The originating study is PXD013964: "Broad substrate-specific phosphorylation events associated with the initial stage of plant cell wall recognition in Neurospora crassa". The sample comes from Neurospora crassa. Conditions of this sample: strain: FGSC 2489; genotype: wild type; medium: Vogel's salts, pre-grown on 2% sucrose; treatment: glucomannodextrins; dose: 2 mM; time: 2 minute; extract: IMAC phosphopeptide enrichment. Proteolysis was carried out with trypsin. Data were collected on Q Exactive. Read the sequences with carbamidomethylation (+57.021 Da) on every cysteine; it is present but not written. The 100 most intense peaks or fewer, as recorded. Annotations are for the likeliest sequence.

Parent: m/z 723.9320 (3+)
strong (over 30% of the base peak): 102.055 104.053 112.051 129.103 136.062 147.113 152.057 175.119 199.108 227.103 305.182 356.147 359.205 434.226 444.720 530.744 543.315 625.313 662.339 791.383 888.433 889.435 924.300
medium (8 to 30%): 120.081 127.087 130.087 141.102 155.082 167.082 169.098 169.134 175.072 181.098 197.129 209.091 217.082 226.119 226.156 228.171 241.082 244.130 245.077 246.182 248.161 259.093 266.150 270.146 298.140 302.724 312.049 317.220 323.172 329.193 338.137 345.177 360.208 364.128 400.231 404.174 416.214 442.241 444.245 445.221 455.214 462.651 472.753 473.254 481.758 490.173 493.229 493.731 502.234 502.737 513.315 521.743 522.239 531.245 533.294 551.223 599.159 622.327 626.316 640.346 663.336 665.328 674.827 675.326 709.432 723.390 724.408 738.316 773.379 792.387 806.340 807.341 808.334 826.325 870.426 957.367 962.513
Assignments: y1 +K = 147.113, y2 +T = 248.161, y3 +G = 305.182, y4 +E = 434.226, y5 +V = 533.294, y6 +E = 662.339, y7 +E = 791.383, y8 +P = 888.433, y8++ = 444.720, b2 +VK = 228.171, y1-H2O = 129.103, y1-NH3 = 130.087, y4-H2O = 416.214, y8-H2O = 870.426, b8-H3PO4 = 924.300, b8-H3PO4++ = 462.651, int. EPE-H2O = 338.137, int. EPE = 356.147, int. PEEV = 455.214, immonium E = 102.055, immonium M = 104.053, y8++ M+1 = 445.221, y7 M+1 = 792.387, y8 M+1 = 889.435
Match: VKS[Phospho]DDDS[Phospho]DMEPEEVEGTK
ID confidence: very strong, 99%
PTMs: phosphorylation on S3 and phosphorylation on S7
Elemental formula: C80H130N20O44P2S
Monoisotopic mass: 2168.7746 Da
Intensity explained: 36%
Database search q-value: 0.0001
Protein match: SWIB/MDM2 domain-containing protein (NCU02204, Q7S468)
Position in protein: 161-178
Organism: Neurospora crassa